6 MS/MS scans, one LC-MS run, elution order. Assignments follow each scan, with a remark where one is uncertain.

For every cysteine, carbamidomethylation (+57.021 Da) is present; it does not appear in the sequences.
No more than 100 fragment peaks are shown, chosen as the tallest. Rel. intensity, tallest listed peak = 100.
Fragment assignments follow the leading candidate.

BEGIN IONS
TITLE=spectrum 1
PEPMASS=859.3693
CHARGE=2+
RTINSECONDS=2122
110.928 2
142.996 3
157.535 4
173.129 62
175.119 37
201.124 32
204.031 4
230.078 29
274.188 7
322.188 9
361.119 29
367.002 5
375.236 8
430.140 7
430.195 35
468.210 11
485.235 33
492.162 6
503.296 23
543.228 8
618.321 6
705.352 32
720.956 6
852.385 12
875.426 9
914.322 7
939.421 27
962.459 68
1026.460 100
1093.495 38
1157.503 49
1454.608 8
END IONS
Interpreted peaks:
mz,ion
175.119,y1
274.188,y2
375.236,y3
503.296,y4
618.321,y5
705.352,y6
852.385,y7
939.421,y8
1026.460,y9
1157.503,y10
201.124,b2
430.195,b4
875.426,y8-CH4SO
962.459,y9-CH4SO
1093.495,y10-CH4SO
543.228,b5-H2O
173.129,a2
230.078,int ND
361.119,int NDM
492.162,int NDMM
Putative peptide: SINDMMSSM(ox)SDQTVR (prob. 0.99)
Backbone bonds with an ion: 12 of 14
Residues whose order the peaks leave open: S1-I2, N3-D4

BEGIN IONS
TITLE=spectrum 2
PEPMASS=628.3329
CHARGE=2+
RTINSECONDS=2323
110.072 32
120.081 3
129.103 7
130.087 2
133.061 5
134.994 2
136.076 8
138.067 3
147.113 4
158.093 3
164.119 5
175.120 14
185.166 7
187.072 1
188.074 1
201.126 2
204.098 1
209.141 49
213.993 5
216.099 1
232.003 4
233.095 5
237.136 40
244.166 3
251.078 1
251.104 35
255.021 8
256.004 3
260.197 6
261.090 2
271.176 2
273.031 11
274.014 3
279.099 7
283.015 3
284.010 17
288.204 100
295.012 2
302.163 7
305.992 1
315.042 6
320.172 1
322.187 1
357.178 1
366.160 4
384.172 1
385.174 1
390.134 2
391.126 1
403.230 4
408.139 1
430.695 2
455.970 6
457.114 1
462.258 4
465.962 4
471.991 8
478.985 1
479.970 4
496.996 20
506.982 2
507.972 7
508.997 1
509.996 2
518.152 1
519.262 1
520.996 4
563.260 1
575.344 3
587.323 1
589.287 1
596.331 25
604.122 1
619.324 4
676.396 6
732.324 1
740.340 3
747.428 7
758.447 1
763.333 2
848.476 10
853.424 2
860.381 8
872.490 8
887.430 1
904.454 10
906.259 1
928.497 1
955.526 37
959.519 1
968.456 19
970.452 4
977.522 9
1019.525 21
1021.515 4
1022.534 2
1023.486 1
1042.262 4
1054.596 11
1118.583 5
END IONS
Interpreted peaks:
mz,ion
175.120,y1
288.204,y2
403.230,y3
758.447,y6
872.490,y7
1019.525,y8
1118.583,y9
237.136,b2
384.172,b3
740.340,b6
853.424,b7
968.456,b8
158.093,y1-NH3
271.176,y2-NH3
955.526,y8-CH4SO
1054.596,y9-CH4SO
320.172,b3-CH4SO
366.160,b3-H2O
563.260,b5-CH4SO
904.454,b8-CH4SO
209.141,a2
596.331,parent-CH4SO++
619.324,parent-H2O++
357.178,int NEL
110.072,H immonium
Putative peptide: HVM(ox)NELIDLR (prob. 0.99)
Backbone bonds with an ion: 8 of 9
Residues whose order the peaks leave open: E5-L6

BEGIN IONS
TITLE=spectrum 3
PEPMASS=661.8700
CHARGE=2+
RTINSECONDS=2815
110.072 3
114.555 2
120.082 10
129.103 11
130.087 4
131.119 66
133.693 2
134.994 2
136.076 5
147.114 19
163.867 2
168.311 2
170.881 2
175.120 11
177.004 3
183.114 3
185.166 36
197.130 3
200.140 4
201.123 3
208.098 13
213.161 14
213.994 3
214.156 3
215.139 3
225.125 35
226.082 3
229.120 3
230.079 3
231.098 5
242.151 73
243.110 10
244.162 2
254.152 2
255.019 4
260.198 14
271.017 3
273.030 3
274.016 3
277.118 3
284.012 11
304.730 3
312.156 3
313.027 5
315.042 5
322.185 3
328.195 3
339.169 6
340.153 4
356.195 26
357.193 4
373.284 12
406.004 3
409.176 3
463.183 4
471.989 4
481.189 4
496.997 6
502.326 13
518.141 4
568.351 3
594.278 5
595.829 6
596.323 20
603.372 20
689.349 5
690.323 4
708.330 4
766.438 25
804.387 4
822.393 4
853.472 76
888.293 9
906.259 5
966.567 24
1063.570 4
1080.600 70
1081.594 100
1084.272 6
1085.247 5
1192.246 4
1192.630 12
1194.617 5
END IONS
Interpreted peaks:
mz,ion
147.114,y1
260.198,y2
373.284,y3
502.326,y4
603.372,y5
766.438,y6
853.472,y7
242.151,b2
129.103,y1-H2O
130.087,y1-NH3
1063.570,y9-H2O
596.323,y10-H2O++
225.125,b2-NH3
339.169,b3-H2O
340.153,b3-NH3
804.387,b7-NH3
214.156,a2
183.114,int LS-H2O
201.123,int LS
229.120,int N(deam)L
231.098,int TE
136.076,Y immonium
Putative peptide: LQN(deam)LSYTEILK (prob. 0.85); or LQNLSYTEILK at M+1 (prob. 0.15)
Backbone bonds with an ion: 8 of 10
Residues whose order the peaks leave open: L1-Q2, N3-L4

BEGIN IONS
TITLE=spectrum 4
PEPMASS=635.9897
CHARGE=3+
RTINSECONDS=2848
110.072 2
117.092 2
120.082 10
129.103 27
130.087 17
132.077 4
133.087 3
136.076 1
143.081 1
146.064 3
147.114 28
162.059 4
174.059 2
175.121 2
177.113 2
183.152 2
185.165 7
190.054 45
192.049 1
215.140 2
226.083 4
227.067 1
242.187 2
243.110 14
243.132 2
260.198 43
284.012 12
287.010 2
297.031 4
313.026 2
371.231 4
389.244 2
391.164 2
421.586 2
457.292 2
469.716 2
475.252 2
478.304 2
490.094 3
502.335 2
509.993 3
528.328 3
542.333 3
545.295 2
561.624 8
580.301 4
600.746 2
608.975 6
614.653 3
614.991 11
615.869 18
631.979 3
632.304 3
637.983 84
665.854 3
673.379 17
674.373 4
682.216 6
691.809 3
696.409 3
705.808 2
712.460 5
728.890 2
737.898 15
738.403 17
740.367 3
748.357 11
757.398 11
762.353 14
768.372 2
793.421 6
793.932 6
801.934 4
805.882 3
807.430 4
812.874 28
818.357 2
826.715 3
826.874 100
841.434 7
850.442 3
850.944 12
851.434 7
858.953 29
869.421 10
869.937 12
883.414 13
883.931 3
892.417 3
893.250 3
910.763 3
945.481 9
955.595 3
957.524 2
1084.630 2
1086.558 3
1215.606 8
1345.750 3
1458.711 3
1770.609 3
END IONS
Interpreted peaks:
mz,ion
147.114,y1
260.198,y2
389.244,y3
712.460,y6
955.595,y8
478.304,y8++
542.333,y9++
615.869,y10++
1345.750,y11
673.379,y11++
737.898,y12++
801.934,y13++
858.953,y14++
190.054,b1
129.103,y1-H2O
130.087,y1-NH3
242.187,y2-H2O
371.231,y3-H2O
728.890,y12-H2O++
793.421,y13-NH3++
850.442,y14-NH3++
162.059,a1
614.653,parent-CH4SO+++
391.164,int DFQ
120.082,F immonium
738.403,y12++ isotope
Putative peptide: (ac)-M(ox)NQEDFQSRPILELK (prob. 0.99)
Backbone bonds with an ion: 11 of 14
Residues whose order the peaks leave open: S8-R9, P10-L12

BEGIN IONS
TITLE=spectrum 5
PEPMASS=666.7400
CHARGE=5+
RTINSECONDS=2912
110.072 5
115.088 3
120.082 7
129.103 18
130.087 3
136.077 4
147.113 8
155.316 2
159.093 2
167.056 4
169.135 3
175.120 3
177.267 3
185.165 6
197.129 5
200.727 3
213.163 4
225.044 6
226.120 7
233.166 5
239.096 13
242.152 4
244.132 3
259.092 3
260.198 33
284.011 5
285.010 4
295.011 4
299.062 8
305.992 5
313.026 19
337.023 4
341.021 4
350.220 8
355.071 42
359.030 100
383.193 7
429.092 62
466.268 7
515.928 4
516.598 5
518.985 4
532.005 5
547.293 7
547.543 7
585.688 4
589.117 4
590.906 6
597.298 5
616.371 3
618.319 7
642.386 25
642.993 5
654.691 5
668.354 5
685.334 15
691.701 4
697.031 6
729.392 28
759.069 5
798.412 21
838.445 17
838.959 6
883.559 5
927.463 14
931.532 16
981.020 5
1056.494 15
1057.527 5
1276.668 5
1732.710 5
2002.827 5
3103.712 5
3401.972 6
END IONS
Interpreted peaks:
mz,ion
147.113,y1
260.198,y2
642.386,y6
883.559,y8
838.445,y15++
981.020,y18++
213.163,b2
350.220,b3
685.334,b6
798.412,b7
927.463,b8
1056.494,b9
129.103,y1-H2O
130.087,y1-NH3
185.165,a2
383.193,int GEVP
110.072,H immonium
136.077,Y immonium
Putative peptide: VLHYGDLEESPQ(deam)GEVPHDSLQDKLPVADIK (prob. 0.70); or VLHYGDLEESPQGEVPHDSLQDKLPVADIK at M+1 (prob. 0.15); or another sequence or form (prob. 0.15)

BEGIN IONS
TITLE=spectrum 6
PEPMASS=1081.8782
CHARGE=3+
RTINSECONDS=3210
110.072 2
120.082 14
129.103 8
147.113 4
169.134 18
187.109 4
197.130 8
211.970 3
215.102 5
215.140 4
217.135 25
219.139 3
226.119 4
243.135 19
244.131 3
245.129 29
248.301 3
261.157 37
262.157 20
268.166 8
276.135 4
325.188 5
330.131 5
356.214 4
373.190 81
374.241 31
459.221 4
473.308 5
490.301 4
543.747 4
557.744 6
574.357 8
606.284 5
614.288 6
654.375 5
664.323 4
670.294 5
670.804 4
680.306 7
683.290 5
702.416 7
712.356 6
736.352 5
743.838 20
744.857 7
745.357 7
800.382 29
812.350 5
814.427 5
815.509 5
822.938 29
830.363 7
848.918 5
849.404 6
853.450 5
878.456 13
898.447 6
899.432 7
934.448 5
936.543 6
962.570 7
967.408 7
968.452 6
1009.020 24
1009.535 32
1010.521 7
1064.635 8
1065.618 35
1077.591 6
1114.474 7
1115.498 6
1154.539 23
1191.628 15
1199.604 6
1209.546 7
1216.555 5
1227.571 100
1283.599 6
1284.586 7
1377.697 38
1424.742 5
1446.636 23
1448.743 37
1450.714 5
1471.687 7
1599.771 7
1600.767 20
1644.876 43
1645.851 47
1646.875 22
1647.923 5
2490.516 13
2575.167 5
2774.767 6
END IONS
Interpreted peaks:
mz,ion
147.113,y1
261.157,y2
374.241,y3
473.308,y4
574.357,y5
702.416,y6
815.509,y7
962.570,y8
1077.591,y9
1191.628,y10
1377.697,y12
1448.743,y13
1644.876,y15
822.938,y15++
1009.020,y18++
215.102,b2
330.131,b3
830.363,b7
967.408,b8
1114.474,b9
557.744,b9++
1227.571,b10
614.288,b10++
1471.687,b12
736.352,b12++
1599.771,b13
800.382,b13++
848.918,b14++
898.447,b15++
129.103,y1-H2O
244.131,y2-NH3
814.427,y15-NH3++
878.456,y16-NH3++
812.350,b7-H2O
1209.546,b10-H2O
187.109,a2
169.134,int PV-CO
197.130,int PV
217.135,int PF-CO
226.119,int QP
245.129,int PF
268.166,int PVA
276.135,int FQ
325.188,int QPV
373.190,int PFQ
110.072,H immonium
120.082,F immonium
Putative peptide: VDDEDKQHFIPFQPVAGENDFLQTVINK (prob. 0.99)
Backbone bonds with an ion: 21 of 27
Residues whose order the peaks leave open: V1-D2, E4-Q7, P11-F12, G17-E18

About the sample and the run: Origin (species): Homo sapiens. The digestion used trypsin. The technique used to fragment the peptides was HCD.